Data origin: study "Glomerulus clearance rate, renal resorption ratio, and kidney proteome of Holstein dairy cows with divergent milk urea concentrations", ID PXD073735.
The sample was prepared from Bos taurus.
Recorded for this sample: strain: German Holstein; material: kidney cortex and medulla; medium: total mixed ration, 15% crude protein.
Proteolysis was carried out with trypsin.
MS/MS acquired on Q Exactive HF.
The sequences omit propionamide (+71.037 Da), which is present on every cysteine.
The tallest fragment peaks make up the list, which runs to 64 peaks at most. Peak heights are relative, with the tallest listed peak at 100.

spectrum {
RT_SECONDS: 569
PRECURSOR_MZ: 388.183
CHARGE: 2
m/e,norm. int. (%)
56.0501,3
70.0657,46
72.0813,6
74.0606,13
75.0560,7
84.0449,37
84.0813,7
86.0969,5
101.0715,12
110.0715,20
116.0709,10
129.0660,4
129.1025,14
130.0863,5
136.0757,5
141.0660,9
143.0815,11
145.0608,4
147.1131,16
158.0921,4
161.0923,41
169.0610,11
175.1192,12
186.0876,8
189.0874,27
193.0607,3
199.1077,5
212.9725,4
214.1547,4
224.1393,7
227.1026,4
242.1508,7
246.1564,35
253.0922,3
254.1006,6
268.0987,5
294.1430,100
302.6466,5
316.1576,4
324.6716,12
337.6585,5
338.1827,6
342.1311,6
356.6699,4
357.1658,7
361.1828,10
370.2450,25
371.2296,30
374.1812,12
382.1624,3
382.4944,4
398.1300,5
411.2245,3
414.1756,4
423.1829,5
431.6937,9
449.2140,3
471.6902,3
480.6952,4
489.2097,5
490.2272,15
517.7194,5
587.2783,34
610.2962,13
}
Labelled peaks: 175.1192 = y1 +R; 246.1564 = y2 +A; 361.1828 = y3 +D; 490.2272 = y4 +E; 587.2783 = y5 +P; 294.1430 = y5^2+; 337.6585 = y6^2+ +S; 189.0874 = b2 +TS; 158.0921 = y1-NH3; 74.0606 = a1; 161.0923 = a2; 199.1077 = int(PE-CO); 227.1026 = int(PE); 342.1311 = int(PED); 70.0657 = imm(P); 84.0449 = imm(E-H2O)
Rank 1: TSPEDAR (99%)
Theoretical neutral mass: 774.3508 Da | Share of listed intensity explained: 52% | Bond coverage: 6 of 6 | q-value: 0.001 | Source protein: Ceramide-1-phosphate transfer protein (CPTP, Q0VCQ0) | Protein's organism: Bos taurus | Observed mass: 774.351 Da